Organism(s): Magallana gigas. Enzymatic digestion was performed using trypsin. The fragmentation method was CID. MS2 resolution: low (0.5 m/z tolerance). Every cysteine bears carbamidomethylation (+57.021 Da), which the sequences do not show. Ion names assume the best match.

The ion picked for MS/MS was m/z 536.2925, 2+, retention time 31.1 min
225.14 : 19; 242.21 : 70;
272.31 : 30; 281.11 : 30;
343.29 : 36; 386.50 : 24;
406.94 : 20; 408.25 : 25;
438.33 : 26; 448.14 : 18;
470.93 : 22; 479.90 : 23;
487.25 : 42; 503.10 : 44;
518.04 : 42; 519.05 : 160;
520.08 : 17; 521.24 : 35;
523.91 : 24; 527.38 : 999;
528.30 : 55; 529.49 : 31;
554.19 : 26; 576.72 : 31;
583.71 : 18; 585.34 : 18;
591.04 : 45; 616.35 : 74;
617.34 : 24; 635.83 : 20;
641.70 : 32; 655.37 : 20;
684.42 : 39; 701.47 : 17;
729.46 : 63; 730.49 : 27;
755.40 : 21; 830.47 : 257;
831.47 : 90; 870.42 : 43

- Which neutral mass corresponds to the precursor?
  It comes to 1070.570 Da, via (m/z − 1.00728) × 2.

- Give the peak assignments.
  272.31 -> y2+, 487.25 -> y4+, 616.35 -> y5+, 729.46 -> y6+, 830.47 -> y7+, 479.90 -> y8++, 242.21 -> b2+, 343.29 -> b3+, 585.34 -> b5+, 225.14 -> b2-NH3+, 438.33 -> b4-H2O+, 527.38 -> prec-H2O++, 617.34 -> y5+ iso1, 730.49 -> y6+ iso1, 831.47 -> y7+ iso1

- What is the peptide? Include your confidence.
  LQTIETNPR
Certainty: 0.99

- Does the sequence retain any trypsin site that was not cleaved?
  None present.

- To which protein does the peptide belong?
  Redox-regulatory protein FAM213A (A0A8W8LKX3), residues 44 to 52.